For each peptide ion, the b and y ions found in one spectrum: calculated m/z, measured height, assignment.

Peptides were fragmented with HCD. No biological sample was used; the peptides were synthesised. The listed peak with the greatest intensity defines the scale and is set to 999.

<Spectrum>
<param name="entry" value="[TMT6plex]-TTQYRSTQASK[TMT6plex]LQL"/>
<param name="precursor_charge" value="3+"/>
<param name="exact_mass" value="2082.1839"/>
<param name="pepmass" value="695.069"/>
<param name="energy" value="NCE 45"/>
<mzs>560.32 432.27 331.22 723.39 440.25 677.35 817.53 598.32 888.57 1353.70 132.10 633.84 730.50 260.16 1204.71 876.99 1195.63 1266.66 534.29 1016.63 1067.57</mzs>
<intensities>999 500 450 310 160 160 140 120 110 110 80 80 80 70 60 50 50 40 30 30 30</intensities>
<assignment>"b3+" "b2+" "b1+" "b4+" "b5++" "b10++" "y5+" "b8++" "y6+" "b10+" "y1+" "b9++" "y4+" "y2+" "y9+" "y13++" "b8+" "b9+" "b7++" "y7+" "b7+"</assignment>
</Spectrum>

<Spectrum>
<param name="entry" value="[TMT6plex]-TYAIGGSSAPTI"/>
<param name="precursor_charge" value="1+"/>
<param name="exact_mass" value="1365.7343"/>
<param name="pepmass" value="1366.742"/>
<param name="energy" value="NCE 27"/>
<mzs>1037.55 678.40 966.51 565.32 879.48 735.42 1235.65 792.45 330.20 494.28 331.22 802.43 689.35</mzs>
<intensities>999 460 340 210 180 130 110 100 80 70 40 40 30</intensities>
<assignment>"b9+" "b4+" "b8+" "b3+" "b7+" "b5+" "b11+" "b6+" "y3+" "b2+" "b1+" "y9+" "y8+"</assignment>
</Spectrum>

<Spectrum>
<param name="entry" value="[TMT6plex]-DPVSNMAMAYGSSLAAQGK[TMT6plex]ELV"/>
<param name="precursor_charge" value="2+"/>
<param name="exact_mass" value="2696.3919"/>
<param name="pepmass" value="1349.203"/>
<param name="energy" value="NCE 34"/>
<mzs>345.20 774.49 1234.12 944.47 1146.55 1388.79 1075.51 973.59 742.39 1044.63 541.32 902.55 1169.60 873.43 1551.86 1309.61 1622.90 1290.66 628.35 442.25 717.47 1244.74 1753.94</mzs>
<intensities>999 390 370 360 350 330 290 270 230 230 210 210 210 200 180 170 170 160 120 100 90 90 90</intensities>
<assignment>"b1+" "y5+" "b20++" "b7+" "b9+" "y12+" "b8+" "y7+" "b5+" "y8+" "b3+" "y6+" "b19++" "b6+" "y13+" "b10+" "y14+" "b21++" "b4+" "b2+" "y4+" "y10+" "y15+"</assignment>
</Spectrum>

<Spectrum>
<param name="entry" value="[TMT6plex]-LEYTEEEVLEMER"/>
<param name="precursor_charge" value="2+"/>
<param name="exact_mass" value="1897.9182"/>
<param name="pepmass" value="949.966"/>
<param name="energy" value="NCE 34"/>
<mzs>1123.54 175.12 472.30 343.25 1222.60 1556.68 1427.64 435.20 1264.57 865.45 994.49 905.44 635.36 1034.48 776.40 1163.52 1464.73 736.41 1335.69 677.33 1724.81 304.16 564.24</mzs>
<intensities>999 833 833 766 633 599 566 500 466 433 366 333 300 300 266 266 266 233 233 166 133 100 100</intensities>
<assignment>"b7+" "y1+" "b2+" "b1+" "b8+" "y12+" "y11+" "y3+" "y10+" "b5+" "b6+" "y7+" "b3+" "y8+" "y6+" "y9+" "b10+" "b4+" "b9+" "y5+" "b12+" "y2+" "y4+"</assignment>
</Spectrum>

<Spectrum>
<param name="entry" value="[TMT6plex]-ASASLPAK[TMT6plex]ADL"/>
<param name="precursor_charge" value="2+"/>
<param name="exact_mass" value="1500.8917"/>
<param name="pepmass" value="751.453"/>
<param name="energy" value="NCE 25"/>
<mzs>685.91 659.39 843.51 592.87 301.21 628.39 546.31 459.28 388.24 1201.70 956.60 1043.63 675.42 746.46 827.48 1114.67</mzs>
<intensities>999 320 300 160 150 140 120 90 70 60 40 40 30 20 20 20</intensities>
<assignment>"b10++" "b5+" "y6+" "b8++" "b1+" "b9++" "b4+" "b3+" "b2+" "y10+" "y7+" "y8+" "y4+" "y5+" "b7+" "y9+"</assignment>
</Spectrum>

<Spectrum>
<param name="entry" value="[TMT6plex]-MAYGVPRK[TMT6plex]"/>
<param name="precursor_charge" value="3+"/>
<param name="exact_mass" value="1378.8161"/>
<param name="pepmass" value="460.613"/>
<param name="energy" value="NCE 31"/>
<mzs>652.33 510.31 751.40 376.28 432.25 595.31 315.22 361.21 474.80 502.78 629.43 785.52 1019.62 393.26 948.58 364.75</mzs>
<intensities>999 260 260 220 170 120 100 80 80 70 50 30 30 20 20 10</intensities>
<assignment>"b4+" "y7++" "b5+" "y1+" "b2+" "b3+" "y3++" "b1+" "y6++" "b7++" "y3+" "y5+" "y7+" "y5++" "y6+" "y4++"</assignment>
</Spectrum>